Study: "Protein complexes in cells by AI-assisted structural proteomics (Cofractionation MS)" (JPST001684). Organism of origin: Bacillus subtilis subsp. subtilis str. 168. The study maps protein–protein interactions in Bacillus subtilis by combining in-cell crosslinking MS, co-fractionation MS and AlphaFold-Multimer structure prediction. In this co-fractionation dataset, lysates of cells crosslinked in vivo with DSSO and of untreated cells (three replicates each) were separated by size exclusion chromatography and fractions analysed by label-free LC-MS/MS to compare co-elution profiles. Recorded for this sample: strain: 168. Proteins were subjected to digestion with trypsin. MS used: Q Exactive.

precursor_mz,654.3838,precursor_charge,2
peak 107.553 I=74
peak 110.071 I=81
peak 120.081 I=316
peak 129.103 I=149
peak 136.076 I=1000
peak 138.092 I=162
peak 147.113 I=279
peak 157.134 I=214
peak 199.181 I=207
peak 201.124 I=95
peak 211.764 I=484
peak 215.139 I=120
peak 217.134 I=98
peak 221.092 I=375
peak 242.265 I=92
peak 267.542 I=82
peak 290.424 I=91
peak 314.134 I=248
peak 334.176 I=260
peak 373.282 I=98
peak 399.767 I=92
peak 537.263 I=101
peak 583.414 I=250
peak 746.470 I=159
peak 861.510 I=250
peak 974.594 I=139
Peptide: YGIIDYPILLK
Assignment confidence: 99%
PTMs: none
Formula: C65H102N12O16
Bonds covered: 6 of 10
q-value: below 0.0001
From protein: SPbeta prophage-derived uncharacterized protein YokE (yokE, O32002)
Protein positions: 12-22
Taxon: Bacillus subtilis
Neutral mass: 1306.753 Da
Order not fixed by the main ion series: Y1-G2, D5-Y6, P7-I8
Peak labels:
peak 107.553 I=74 "n/a"
peak 110.071 I=81 "n/a"
peak 120.081 I=316 "n/a"
peak 129.103 I=149 "y1-H2O"
peak 136.076 I=1000 "imm Y"
peak 138.092 I=162 "n/a"
peak 147.113 I=279 "y1"
peak 157.134 I=214 "n/a"
peak 199.181 I=207 "n/a"
peak 201.124 I=95 "n/a"
peak 211.764 I=484 "n/a"
peak 215.139 I=120 "n/a"
peak 217.134 I=98 "n/a"
peak 221.092 I=375 "b2"
peak 242.265 I=92 "n/a"
peak 267.542 I=82 "n/a"
peak 290.424 I=91 "n/a"
peak 314.134 I=248 "n/a"
peak 334.176 I=260 "b3"
peak 373.282 I=98 "y3"
peak 399.767 I=92 "n/a"
peak 537.263 I=101 "n/a"
peak 583.414 I=250 "y5"
peak 746.470 I=159 "n/a"
peak 861.510 I=250 "y7"
peak 974.594 I=139 "y8"